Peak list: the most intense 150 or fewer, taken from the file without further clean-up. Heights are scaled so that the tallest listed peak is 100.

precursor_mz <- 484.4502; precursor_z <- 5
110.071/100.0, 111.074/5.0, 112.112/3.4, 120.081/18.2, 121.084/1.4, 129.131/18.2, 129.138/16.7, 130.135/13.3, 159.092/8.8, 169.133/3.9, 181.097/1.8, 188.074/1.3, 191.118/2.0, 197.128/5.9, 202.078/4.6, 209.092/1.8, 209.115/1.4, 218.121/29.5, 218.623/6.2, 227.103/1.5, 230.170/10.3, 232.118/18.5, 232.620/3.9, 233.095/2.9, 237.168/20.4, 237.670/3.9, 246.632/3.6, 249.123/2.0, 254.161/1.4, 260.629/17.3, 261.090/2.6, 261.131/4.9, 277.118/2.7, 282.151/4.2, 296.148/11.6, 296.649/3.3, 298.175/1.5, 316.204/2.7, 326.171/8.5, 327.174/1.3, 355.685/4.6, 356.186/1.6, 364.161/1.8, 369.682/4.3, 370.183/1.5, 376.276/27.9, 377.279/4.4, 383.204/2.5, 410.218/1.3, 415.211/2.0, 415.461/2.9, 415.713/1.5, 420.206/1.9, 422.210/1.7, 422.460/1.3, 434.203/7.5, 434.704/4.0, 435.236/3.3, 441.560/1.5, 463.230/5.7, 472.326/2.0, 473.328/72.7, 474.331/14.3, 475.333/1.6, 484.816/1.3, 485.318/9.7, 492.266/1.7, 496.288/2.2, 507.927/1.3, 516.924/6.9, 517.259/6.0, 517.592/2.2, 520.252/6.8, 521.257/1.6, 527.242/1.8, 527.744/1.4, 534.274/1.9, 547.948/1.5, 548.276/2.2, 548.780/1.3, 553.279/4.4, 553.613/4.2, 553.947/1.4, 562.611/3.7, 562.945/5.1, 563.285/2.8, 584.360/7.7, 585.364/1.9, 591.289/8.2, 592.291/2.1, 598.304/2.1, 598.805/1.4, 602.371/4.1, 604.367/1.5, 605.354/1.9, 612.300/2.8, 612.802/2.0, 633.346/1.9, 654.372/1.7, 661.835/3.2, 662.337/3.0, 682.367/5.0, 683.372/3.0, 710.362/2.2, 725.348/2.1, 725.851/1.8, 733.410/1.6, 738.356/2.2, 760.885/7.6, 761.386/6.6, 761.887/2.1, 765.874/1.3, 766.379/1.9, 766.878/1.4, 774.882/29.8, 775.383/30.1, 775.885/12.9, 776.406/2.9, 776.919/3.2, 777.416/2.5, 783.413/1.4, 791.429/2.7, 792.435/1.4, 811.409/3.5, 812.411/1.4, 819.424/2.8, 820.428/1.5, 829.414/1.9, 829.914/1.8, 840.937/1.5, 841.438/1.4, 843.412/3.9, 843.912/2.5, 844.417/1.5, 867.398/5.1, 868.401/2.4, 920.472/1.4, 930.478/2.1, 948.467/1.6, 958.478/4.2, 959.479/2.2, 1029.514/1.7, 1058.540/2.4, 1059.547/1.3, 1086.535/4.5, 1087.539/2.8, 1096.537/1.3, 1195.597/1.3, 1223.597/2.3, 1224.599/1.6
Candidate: IGEYGAFEWIRPEHMEPK[TMT6plex]
Confidence: firm
Lower-ranked matches: none in contention
Modified residues: a TMT 6/10/11-plex tag on K18
Theoretical neutral mass: 2417.2041 Da
Mass error: +4.3 ppm
Intensity explained: 61%
Backbone bonds with an ion: 12 of 17
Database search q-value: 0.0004
Source protein: DinB family protein (EU348_14585, A0A411DPV2)
Residues: 94-111
Peak labels: 110.071 (immonium H), 111.074 (immonium H iso1), 120.081 (immonium F), 121.084 (immonium F iso1), 129.131 (reporter), 129.138 (reporter), 130.135 (reporter), 159.092 (immonium W), 209.092 (internal PE-18), 227.103 (internal PE), 230.170 (cleaved tag), 233.095 (internal ME-28), 237.168 (y(2)^2), 237.670 (y(2)^2 iso1), 249.123 (internal FE-28), 254.161 (internal RP), 261.090 (internal ME), 277.118 (internal FE), 282.151 (b(3)-18), 364.161 (internal PEH), 376.276 (y(1)), 377.279 (y(1) iso1), 383.204 (internal RPE), 463.230 (b(4)), 473.328 (y(2)), 474.331 (y(2) iso1), 475.333 (y(2) iso2), 496.288 (internal IRPE), 520.252 (b(5)), 521.257 (b(5) iso1), 562.611 (b(14)^3), 562.945 (b(14)^3 iso1), 563.285 (a(6)), 584.360 (y(3)-18), 585.364 (y(3)-18 iso1), 591.289 (b(6)), 592.291 (b(6) iso1), 602.371 (y(3)), 661.835 (b(11)^2), 662.337 (b(11)^2 iso1), 710.362 (b(12)^2), 733.410 (y(4)), 738.356 (b(7)), 765.874 (b(13)-18^2), 766.379 (b(13)-17^2), 766.878 (b(13)-17^2 iso1), 774.882 (b(13)^2), 775.383 (b(13)^2 iso1), 775.885 (b(13)^2 iso2), 776.406 (y(10)^2), 840.937 (y(11)^2), 841.438 (y(11)^2 iso1), 843.412 (b(14)^2), 843.912 (b(14)^2 iso1), 844.417 (b(14)^2 iso2), 867.398 (b(8)), 868.401 (b(8) iso1)

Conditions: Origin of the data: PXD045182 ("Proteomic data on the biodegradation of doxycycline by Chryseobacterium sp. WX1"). The biological source of the sample is Chryseobacterium sp. P567. Recorded for this sample: strain: WX1; material: cells; time: 24 h; medium: doxycycline degradation medium. Proteolysis: trypsin. Spectra were recorded on Orbitrap Exploris 480 using HCD fragmentation.